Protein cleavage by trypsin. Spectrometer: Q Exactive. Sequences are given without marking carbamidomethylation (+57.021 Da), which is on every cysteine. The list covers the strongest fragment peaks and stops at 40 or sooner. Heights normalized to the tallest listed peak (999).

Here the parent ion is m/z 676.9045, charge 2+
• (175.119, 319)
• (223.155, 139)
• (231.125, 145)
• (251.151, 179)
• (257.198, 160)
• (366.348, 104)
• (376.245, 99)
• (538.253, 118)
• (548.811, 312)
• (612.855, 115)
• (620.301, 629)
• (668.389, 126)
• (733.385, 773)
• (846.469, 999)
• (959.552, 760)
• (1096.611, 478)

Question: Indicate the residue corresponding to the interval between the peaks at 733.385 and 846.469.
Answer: Gap 113.084: leucine or isoleucine (L/I), residue mass 113.084.

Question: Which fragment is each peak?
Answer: 175.12 -> y1, 620.30 -> y6, 733.39 -> y7, 846.47 -> y8, 959.55 -> y9, 1096.61 -> y10, 548.81 -> y10²⁺, 612.86 -> y11²⁺, 257.20 -> b2, 376.25 -> b3-H2O, 668.39 -> prec-NH3²⁺, 223.16 -> internal HL-CO, 251.15 -> internal HL

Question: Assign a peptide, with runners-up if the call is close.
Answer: KKHLIIGVSSDR (99%)

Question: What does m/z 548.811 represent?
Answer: m/z 548.811 is labelled y10²⁺, which refers to the last 10 residues (HLIIGVSSDR), charge 2+.